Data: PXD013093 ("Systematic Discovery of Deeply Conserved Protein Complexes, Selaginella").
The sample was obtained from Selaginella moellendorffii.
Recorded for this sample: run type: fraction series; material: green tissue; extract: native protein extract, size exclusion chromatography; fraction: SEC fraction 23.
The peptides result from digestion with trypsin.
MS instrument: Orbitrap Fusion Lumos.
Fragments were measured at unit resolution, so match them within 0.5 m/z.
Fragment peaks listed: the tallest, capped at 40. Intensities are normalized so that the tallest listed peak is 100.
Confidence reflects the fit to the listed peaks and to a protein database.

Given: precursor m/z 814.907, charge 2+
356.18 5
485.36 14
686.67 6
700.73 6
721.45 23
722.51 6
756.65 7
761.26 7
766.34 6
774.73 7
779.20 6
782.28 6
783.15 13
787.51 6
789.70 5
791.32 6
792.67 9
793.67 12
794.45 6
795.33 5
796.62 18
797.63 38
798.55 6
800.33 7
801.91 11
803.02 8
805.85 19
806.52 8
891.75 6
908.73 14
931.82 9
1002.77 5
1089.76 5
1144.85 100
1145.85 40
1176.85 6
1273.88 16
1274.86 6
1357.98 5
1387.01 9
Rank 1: NQLEPQVVSM[Oxidation]TNPR (probable, 90%)
Molecular formula: C67H113N21O24S; Calculated monoisotopic mass: 1627.7988 Da; Matched intensity: 54%; Cleavages seen: 5 of 13; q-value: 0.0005
Identified fragments: b4 (485.36), y6 (721.45), y6 isotope (722.51), b7-17 (792.67), precursor-18^2 (805.85), b8-17 (891.75), b8 (908.73), y10 (1144.85), y10 isotope (1145.85), y11 (1273.88), y11 isotope (1274.86), b12 (1357.98), y12 (1387.01)